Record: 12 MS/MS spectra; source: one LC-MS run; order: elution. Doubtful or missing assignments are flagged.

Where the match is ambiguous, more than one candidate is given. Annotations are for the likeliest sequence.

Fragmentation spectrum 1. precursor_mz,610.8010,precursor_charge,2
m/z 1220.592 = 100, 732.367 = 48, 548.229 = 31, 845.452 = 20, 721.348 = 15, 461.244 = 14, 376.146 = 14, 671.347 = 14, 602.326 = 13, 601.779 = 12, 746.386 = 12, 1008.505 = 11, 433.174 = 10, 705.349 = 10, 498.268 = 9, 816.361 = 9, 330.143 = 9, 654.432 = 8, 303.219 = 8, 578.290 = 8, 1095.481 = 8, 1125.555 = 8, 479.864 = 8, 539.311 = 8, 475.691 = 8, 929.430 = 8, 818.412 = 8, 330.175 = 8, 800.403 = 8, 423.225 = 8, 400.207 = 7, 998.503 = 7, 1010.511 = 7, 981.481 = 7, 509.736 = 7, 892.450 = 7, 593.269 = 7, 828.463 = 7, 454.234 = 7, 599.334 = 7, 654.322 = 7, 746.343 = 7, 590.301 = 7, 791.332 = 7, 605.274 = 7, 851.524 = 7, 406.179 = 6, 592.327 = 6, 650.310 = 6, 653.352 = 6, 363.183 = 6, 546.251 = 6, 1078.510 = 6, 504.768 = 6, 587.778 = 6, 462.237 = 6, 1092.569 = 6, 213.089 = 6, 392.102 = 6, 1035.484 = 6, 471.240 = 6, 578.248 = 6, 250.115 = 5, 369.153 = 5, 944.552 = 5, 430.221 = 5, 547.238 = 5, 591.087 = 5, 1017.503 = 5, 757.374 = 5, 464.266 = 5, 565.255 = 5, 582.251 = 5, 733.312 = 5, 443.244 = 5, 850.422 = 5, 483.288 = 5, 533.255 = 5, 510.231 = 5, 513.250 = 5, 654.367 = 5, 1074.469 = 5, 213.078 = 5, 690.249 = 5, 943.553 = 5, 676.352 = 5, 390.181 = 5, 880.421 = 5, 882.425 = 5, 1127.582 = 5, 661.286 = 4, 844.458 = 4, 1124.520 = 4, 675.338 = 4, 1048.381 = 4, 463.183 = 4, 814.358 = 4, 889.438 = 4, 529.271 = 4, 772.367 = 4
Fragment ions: 213.089 -> b2, 303.219 -> y2, 376.146 -> b3, 423.225 -> y7(2+), 504.768 -> y8(2+), 529.271 -> y4-NH3, 546.251 -> b5, 601.779 -> parent-H2O(2+), 675.338 -> y5, 732.367 -> y6, 845.452 -> y7, 1008.505 -> y8, 1074.469 -> b9, 1220.592 -> parent
Assignment: PDYLGEDQRK, 99%
Molecular formula: C52H81N15O19 | Precursor error: +3.4 ppm | Share of listed intensity explained: 30% | Cleavages seen: 6 of 9

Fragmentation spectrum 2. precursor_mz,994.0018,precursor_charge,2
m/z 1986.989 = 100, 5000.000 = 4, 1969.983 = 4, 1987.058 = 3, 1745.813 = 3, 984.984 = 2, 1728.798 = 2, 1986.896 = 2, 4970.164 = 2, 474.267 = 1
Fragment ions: 474.267 -> y4, 984.984 -> parent-H2O(2+), 1728.798 -> y14-NH3, 1745.813 -> y14, 1986.989 -> parent
Assignment: LKQQYEESHEQIDALR, 30%; alternatively IKQQYEESHEQIDALR, 30%
The sequence fits with Ile and with Leu.

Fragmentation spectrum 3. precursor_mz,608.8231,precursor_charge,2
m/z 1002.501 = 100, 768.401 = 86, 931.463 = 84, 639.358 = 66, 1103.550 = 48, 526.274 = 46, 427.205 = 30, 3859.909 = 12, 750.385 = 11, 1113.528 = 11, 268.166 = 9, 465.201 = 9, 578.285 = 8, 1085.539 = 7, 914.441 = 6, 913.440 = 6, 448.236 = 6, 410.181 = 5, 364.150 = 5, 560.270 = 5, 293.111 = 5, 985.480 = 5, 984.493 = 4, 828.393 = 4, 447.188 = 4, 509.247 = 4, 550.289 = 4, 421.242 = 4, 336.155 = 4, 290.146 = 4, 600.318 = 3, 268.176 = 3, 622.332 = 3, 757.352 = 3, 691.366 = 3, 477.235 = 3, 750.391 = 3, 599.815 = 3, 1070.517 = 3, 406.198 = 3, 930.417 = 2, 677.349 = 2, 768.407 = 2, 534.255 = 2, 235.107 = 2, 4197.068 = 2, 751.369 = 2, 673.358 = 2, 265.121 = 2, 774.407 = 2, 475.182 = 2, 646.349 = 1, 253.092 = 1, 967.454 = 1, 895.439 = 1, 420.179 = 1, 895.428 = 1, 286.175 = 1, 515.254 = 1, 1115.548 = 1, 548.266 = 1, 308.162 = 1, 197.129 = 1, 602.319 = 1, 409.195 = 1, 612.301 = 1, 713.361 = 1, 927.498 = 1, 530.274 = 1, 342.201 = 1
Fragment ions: 197.129 -> b2-H2O, 235.107 -> int AY, 253.092 -> int HD, 265.121 -> int YE-CO, 268.166 -> b3-H2O, 286.175 -> b3, 290.146 -> y2, 293.111 -> int YE, 336.155 -> int TAY, 342.201 -> int ELV, 364.150 -> int AYE, 406.198 -> int YEL, 409.195 -> y3-H2O, 410.181 -> y3-NH3, 427.205 -> y3, 465.201 -> int TAYE, 477.235 -> int AYEL, 509.247 -> y4-NH3, 526.274 -> y4, 550.289 -> a5, 560.270 -> b5-H2O, 578.285 -> b5, 599.815 -> parent-H2O(2+), 600.318 -> parent-H2O(2+)+i, 622.332 -> y5-NH3, 639.358 -> y5, 673.358 -> b6-H2O, 691.366 -> b6, 750.391 -> y6-H2O, 751.369 -> y6-NH3, 768.401 -> y6, 914.441 -> y7-NH3, 927.498 -> b8, 931.463 -> y7, 984.493 -> y8-H2O, 985.480 -> y8-NH3, 1002.501 -> y8, 1085.539 -> y9-H2O, 1103.550 -> y9
Assignment: LTAYELVHDR, 99%
Molecular formula: C54H85N15O17 | Precursor error: +5.6 ppm | Share of listed intensity explained: 86% | Cleavages seen: 8 of 9

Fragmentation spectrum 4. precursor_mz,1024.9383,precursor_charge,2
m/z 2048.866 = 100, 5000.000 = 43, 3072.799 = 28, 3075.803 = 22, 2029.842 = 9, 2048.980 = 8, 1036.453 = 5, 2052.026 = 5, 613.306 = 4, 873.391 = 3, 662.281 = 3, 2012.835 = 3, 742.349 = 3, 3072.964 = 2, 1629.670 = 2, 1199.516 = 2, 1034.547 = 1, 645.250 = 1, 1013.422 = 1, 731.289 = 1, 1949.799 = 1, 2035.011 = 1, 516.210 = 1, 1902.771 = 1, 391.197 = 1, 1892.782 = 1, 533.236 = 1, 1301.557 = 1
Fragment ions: 516.210 -> b5-NH3, 533.236 -> b5, 613.306 -> y6, 645.250 -> b6-NH3, 662.281 -> b6, 742.349 -> y7, 873.391 -> y8, 1013.422 -> b9, 1036.453 -> y9, 1199.516 -> y10, 1892.782 -> y16, 1902.771 -> b17, 1949.799 -> y17, 2048.866 -> parent
Assignment: VGDFNESTYYMEGNTGHK, 90%
Molecular formula: C88H125N23O32S | Precursor error: +1.9 ppm | Share of listed intensity explained: 50% | Cleavages seen: 10 of 17

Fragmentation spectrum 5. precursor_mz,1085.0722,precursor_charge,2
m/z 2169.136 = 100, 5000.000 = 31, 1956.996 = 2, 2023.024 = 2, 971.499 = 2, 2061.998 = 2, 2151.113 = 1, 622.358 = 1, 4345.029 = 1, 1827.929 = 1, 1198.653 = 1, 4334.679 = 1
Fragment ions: 622.358 -> y5, 971.499 -> y8, 1198.653 -> b11, 1827.929 -> y16, 1956.996 -> y17, 2023.024 -> b18, 2169.136 -> parent
Assignment: LVEKPQSITMAPHDFTNIK, 90%
Molecular formula: C97H157N25O29S | Precursor error: -0.1 ppm | Share of listed intensity explained: 75% | Cleavages seen: 5 of 18

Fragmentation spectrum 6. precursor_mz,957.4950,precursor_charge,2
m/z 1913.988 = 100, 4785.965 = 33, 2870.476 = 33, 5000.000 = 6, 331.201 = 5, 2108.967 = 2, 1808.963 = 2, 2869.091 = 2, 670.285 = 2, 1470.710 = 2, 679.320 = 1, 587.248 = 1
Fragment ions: 331.201 -> y3, 679.320 -> b12(2+), 1470.710 -> b13, 1913.988 -> parent
Assignment: RITDGQEEEELGIIPSK, 60%

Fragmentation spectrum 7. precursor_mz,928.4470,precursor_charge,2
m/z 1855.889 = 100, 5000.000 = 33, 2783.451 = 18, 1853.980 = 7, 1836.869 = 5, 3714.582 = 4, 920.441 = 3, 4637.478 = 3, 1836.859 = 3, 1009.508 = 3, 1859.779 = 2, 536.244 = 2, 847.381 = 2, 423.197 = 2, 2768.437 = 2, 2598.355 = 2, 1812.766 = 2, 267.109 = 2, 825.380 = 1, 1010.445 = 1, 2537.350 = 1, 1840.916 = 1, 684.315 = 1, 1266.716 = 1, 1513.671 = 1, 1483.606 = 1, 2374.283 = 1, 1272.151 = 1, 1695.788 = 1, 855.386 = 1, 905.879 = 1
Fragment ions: 267.109 -> b2, 423.197 -> b4, 684.315 -> b6, 847.381 -> b7, 855.386 -> b14(2+), 1009.508 -> y8, 1010.445 -> b8, 1483.606 -> b12, 1855.889 -> parent
Assignment: HEGVNFYYTQEDLIK, 90%
Molecular formula: C85H122N20O27 | Precursor error: +0.3 ppm | Share of listed intensity explained: 54% | Cleavages seen: 7 of 14

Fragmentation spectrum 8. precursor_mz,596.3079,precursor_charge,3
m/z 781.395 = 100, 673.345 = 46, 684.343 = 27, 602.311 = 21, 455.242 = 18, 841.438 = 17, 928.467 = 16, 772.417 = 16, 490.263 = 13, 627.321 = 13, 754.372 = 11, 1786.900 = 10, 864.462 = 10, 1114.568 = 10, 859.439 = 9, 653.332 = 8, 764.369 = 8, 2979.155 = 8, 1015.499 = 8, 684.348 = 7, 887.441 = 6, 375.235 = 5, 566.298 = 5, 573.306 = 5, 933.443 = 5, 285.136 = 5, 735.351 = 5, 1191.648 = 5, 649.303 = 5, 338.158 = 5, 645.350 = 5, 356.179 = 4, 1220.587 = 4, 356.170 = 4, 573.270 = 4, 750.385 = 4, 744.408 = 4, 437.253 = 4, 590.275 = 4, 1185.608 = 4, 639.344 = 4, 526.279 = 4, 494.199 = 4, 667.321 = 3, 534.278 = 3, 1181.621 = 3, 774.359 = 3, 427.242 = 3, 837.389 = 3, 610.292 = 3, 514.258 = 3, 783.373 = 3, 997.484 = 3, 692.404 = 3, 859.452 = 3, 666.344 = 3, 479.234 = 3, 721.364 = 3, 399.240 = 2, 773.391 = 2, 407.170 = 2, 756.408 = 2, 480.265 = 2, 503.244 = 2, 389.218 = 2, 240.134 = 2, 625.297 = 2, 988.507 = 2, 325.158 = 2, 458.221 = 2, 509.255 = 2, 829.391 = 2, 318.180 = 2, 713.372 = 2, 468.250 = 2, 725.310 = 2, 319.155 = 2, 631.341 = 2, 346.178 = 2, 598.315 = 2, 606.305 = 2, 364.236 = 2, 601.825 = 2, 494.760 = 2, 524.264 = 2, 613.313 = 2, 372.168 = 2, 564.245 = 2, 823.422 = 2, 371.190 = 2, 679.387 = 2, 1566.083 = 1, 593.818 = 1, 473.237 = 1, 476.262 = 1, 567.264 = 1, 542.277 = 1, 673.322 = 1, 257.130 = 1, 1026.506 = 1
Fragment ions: 285.136 -> b2, 318.180 -> int FAV, 338.158 -> b3-H2O, 356.170 -> b3, 375.235 -> y3, 389.218 -> int AVFA, 407.170 -> int PGHD, 455.242 -> b4, 473.237 -> y4-NH3, 490.263 -> y4, 494.199 -> int PGHDS, 494.760 -> b9-H2O(2+), 602.311 -> b5, 610.292 -> y5-NH3, 627.321 -> y5, 645.350 -> a6, 667.321 -> y6-NH3, 673.345 -> b6, 684.343 -> y6, 764.369 -> y7-NH3, 772.417 -> b7, 781.395 -> y7, 841.438 -> b8-H2O, 859.452 -> b8, 928.467 -> y8, 988.507 -> b9-H2O, 997.484 -> y9-H2O, 1015.499 -> y9, 1114.568 -> y10, 1185.608 -> y11, 1786.900 -> parent
Assignment: HFAVFAVSFPGHDSLR, 99%
Molecular formula: C84H119N23O21 | Precursor error: +3.8 ppm | Share of listed intensity explained: 63% | Cleavages seen: 12 of 15

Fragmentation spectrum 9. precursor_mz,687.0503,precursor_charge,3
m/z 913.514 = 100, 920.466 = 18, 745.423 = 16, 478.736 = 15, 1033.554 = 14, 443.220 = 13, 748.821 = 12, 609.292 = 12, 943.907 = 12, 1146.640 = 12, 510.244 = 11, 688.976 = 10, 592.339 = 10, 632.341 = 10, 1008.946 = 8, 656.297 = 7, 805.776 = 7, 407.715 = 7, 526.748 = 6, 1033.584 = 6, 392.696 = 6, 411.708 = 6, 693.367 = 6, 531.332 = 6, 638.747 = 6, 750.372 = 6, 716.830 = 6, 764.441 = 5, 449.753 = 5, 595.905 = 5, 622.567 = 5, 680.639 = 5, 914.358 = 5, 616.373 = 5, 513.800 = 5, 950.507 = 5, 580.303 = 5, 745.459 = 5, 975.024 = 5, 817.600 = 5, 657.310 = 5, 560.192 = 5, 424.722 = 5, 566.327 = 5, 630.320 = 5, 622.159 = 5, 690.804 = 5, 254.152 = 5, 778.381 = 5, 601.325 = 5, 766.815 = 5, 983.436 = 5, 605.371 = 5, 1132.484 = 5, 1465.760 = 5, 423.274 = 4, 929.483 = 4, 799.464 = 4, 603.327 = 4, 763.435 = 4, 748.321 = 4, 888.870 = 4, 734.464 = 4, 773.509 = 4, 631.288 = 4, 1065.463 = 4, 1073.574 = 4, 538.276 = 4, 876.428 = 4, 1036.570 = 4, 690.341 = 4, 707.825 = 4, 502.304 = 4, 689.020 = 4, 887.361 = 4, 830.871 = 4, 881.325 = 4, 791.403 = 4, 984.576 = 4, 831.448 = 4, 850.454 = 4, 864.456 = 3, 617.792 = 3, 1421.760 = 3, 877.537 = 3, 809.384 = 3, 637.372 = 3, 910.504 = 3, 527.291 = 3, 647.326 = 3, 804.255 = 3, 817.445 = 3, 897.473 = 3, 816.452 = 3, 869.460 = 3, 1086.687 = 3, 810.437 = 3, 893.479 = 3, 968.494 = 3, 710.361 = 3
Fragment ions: 513.800 -> y9(2+), 632.341 -> y5, 745.423 -> y6, 750.372 -> b6, 816.452 -> y7, 913.514 -> y8, 920.466 -> b8, 1033.554 -> b9, 1146.640 -> b10
Assignment: KYLTDEGLIIPAINTELR, 90%
Molecular formula: C93H155N23O29 | Precursor error: -3.4 ppm | Share of listed intensity explained: 29% | Cleavages seen: 7 of 17

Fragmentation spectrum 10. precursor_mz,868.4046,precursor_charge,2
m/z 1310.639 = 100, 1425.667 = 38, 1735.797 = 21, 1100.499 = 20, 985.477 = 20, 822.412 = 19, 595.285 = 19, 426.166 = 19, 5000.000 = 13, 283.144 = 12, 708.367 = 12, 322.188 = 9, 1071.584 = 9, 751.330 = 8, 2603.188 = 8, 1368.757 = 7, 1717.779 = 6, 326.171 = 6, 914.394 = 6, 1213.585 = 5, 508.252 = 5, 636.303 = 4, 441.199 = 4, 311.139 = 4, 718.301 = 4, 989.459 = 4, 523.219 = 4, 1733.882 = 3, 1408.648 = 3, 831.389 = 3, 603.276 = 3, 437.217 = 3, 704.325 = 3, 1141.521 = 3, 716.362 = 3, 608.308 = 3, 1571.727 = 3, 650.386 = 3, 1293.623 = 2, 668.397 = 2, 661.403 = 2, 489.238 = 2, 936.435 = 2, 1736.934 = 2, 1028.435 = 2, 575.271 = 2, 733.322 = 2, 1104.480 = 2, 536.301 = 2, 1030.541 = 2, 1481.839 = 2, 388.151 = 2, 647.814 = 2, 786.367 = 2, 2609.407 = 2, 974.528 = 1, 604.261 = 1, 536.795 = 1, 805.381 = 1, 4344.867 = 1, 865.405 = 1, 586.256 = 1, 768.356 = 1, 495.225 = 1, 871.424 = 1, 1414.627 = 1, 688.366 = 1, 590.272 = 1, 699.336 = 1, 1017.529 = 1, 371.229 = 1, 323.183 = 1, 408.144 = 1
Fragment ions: 283.144 -> a2, 311.139 -> b2, 322.188 -> y2, 326.171 -> int DPL, 426.166 -> b3, 437.217 -> y3, 441.199 -> int DPLD, 489.238 -> int PLDY, 495.225 -> a4, 508.252 -> y4, 523.219 -> b4, 595.285 -> y5, 603.276 -> int PLDYN, 608.308 -> a5, 636.303 -> b5, 704.325 -> y12-H2O(2+), 708.367 -> y6, 716.362 -> int PLDYNL, 733.322 -> b6-H2O, 751.330 -> b6, 805.381 -> y7-NH3, 822.412 -> y7, 914.394 -> b7, 985.477 -> y8, 1028.435 -> b8, 1100.499 -> y9, 1141.521 -> b9, 1213.585 -> y10, 1293.623 -> y11-NH3, 1310.639 -> y11, 1408.648 -> y12-NH3, 1414.627 -> b12, 1425.667 -> y12, 1735.797 -> parent
Assignment: YFDPLDYNLSADFR, 99%
Molecular formula: C81H110N18O25 | Precursor error: +3.3 ppm | Share of listed intensity explained: 78% | Cleavages seen: 11 of 13

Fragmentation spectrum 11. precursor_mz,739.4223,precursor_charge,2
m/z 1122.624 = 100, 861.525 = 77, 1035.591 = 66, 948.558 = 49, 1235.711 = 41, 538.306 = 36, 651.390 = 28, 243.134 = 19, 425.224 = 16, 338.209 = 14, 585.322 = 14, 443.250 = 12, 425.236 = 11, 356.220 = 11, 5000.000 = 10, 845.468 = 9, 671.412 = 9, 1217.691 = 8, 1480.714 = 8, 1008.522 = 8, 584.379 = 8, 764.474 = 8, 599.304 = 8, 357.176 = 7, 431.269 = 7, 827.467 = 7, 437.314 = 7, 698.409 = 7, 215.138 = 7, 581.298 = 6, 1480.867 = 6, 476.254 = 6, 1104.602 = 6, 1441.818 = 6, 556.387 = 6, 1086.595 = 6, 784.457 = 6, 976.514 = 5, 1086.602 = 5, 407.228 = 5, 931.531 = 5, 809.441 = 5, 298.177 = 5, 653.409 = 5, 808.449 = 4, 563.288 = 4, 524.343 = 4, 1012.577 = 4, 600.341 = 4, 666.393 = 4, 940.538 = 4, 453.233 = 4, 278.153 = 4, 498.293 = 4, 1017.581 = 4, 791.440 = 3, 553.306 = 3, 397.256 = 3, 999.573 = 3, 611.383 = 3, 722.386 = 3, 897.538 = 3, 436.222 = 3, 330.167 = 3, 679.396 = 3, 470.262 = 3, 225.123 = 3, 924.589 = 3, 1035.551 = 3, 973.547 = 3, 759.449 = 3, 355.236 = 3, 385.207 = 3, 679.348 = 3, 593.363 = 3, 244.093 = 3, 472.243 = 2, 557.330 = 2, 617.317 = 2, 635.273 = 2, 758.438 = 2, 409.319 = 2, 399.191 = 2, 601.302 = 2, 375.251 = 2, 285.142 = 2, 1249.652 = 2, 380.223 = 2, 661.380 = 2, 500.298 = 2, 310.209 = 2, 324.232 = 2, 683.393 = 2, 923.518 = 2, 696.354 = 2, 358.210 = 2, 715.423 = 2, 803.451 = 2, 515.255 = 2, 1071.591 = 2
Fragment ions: 215.138 -> a2, 225.123 -> b2-H2O, 243.134 -> b2, 278.153 -> y2, 298.177 -> int SPI, 338.209 -> b3-H2O, 356.220 -> b3, 385.207 -> int SSPI, 425.224 -> y3, 425.236 -> b4-H2O, 431.269 -> y7(2+), 437.314 -> int PIIL, 443.250 -> b4, 538.306 -> y4, 553.306 -> y10-NH3(2+), 584.379 -> int PIILF, 599.304 -> b6-H2O, 617.317 -> b6, 651.390 -> y5, 666.393 -> y12-NH3(2+), 696.354 -> b7-H2O, 715.423 -> int PIILFM, 764.474 -> y6, 809.441 -> b8-H2O, 861.525 -> y7, 931.531 -> y8-NH3, 940.538 -> b9, 948.558 -> y8, 1017.581 -> y9-H2O, 1035.591 -> y9, 1104.602 -> y10-H2O, 1122.624 -> y10, 1217.691 -> y11-H2O, 1235.711 -> y11
Assignment: ELLSSSPIILFMK, 99%
Molecular formula: C69H116N14O19S | Precursor error: +2.6 ppm | Share of listed intensity explained: 69% | Cleavages seen: 10 of 12

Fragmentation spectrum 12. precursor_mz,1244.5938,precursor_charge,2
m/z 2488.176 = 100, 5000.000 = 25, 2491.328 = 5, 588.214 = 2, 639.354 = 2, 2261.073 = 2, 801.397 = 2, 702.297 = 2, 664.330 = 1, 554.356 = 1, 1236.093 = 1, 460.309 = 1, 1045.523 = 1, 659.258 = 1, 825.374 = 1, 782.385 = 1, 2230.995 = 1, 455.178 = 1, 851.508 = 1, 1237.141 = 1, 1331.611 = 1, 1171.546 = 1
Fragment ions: 455.178 -> b4-H2O, 588.214 -> b5, 801.397 -> y7, 825.374 -> b8-H2O, 1045.523 -> y9, 1171.546 -> b21(2+), 1236.093 -> parent-NH3(2+), 2488.176 -> parent
Assignment: LDEDDIAAC[+57.0215]VLDIIMHGSEMLK, 60%

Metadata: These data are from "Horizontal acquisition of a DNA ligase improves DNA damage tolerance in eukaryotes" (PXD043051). The sample originates from Adineta vaga. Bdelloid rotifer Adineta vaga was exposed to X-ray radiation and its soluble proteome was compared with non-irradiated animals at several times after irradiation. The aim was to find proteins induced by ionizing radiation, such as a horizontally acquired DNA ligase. Sample details: material: whole animal soluble protein extract. Proteins were cut into peptides with trypsin. The data come from timsTOF Pro.